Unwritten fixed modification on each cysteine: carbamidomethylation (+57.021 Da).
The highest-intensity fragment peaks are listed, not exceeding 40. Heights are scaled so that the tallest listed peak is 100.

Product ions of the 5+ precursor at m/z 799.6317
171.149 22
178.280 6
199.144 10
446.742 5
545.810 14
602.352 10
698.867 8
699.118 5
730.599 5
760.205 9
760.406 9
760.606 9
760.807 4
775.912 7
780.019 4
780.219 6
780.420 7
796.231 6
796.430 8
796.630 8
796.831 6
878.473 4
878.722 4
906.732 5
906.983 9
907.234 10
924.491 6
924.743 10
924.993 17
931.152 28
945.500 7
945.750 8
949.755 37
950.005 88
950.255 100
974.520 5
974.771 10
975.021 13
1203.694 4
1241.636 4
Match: VVTANHRALQIPEVYLREAPWPSAQSEIRTISAYK, tentative
Precursor neutral mass: 3993.122 Da
Interpreted peaks:
mz,ion
171.15,a2
199.14,b2
545.81,b10^2
602.35,b11^2
775.91,y14^2
796.23,parent-17^5
796.43,parent-17^5 13C
796.63,parent-17^5 13C2
796.83,parent-17^5 13C3
931.15,y24^3
1203.69,b11

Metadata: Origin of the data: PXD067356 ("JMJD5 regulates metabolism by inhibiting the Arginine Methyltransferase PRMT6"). The study covers Homo sapiens and Mus musculus. Conditions of this sample: genotype: JMJD5 catalytically dead mutant. Cleavage enzyme: trypsin. Instrument used: Orbitrap Fusion Lumos. Fragmentation used: HCD.